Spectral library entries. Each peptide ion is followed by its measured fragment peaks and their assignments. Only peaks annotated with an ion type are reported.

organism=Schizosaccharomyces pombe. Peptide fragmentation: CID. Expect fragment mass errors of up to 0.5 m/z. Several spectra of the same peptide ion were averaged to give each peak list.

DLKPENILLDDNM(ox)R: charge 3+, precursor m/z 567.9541
405.70 16 b7++
436.30 11 y3 or b4-H2O
446.70 17 y7++
462.30 63 b8++
518.70 53 b9++
551.20 35 y4
666.30 100 y5
667.20 28 y5 isotope
737.30 21 y12++
779.40 99 y6
810.40 68 b7
811.40 10 b7 isotope
923.50 45 b8
P(correct): 0.99

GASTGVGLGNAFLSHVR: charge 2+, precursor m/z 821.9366
411.20 13 y3
455.20 7 b6-H2O
498.30 54 y4
611.40 26 y5
612.40 7 y5 isotope
625.40 14 b8-H2O
626.40 7 b8-H2O isotope
635.40 9 y12++
664.10 20 y13++
682.40 7 b9-H2O
714.60 17 y14++
758.30 52 y6
759.40 12 y6 isotope
812.70 49 parent-H2O++
943.50 21 y8
944.60 7 y8 isotope
983.50 7 y9-NH3
1000.50 100 y9
1001.60 39 y9 isotope
1015.50 8 b12-NH3
1016.50 7 b12-NH3 isotope
1113.50 20 y10
1114.60 9 y10 isotope
1127.50 12 b13-H2O
1128.60 9 b13-H2O isotope
1145.60 8 b13
1153.70 7 y11-NH3
1170.60 92 y11
1171.70 42 y11 isotope
1269.70 8 y12
1326.60 9 y13
1369.70 10 b15
1468.60 15 b16
P(correct): 0.99